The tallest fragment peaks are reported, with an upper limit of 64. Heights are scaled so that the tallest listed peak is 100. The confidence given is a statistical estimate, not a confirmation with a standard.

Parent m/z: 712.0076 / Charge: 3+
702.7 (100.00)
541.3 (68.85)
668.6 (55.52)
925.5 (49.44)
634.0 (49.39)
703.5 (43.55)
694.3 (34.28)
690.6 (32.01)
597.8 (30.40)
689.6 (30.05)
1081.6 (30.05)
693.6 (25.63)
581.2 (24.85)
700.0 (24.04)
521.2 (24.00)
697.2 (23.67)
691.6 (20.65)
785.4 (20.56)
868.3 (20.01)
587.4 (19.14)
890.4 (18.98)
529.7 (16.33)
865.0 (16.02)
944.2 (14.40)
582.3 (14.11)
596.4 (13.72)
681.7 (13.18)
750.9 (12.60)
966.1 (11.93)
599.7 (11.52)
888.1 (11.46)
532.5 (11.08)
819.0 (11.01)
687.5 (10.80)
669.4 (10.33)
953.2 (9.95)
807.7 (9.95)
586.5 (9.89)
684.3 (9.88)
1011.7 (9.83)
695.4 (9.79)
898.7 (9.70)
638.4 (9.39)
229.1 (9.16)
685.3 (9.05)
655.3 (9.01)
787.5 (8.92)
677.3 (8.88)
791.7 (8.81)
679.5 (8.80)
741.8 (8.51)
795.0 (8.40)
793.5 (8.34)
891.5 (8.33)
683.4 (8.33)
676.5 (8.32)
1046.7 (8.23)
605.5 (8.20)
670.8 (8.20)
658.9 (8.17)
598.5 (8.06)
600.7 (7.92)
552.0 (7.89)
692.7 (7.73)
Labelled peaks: y5 521.2, y8 868.3, y9 925.5, b10 1046.7, b11^2 605.5, b14^2 750.9, b15^2 807.7, b16^2 865.0, b18^2 966.1, b11-H2O^2 596.4, b12^2 or y6 634.0, b7 or y15-H2O^2 787.5
Hits:
1. ALDRSMITASYGYALDSDGK - 90%
Formula: C91H144N24O33S
Calculated mass: 2133.0048 Da
Share of listed intensity explained: 20%
Source protein: Uncharacterized protein YqjE (yqjE, P54542)
Order taken from the database: A1-S10, Y13-A14, S17-D18, G19-K20

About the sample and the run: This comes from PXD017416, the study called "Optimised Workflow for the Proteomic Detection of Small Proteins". Organism of origin: Bacillus subtilis subsp. subtilis str. 168. Recorded for this sample: strain: 168 trp+; material: cells; extract: Lys-C digest; method: LTQ Orbitrap Elite, CID. For these spectra the fragmentation method was CID. Fragment masses are of low resolution, good to about 0.5 m/z.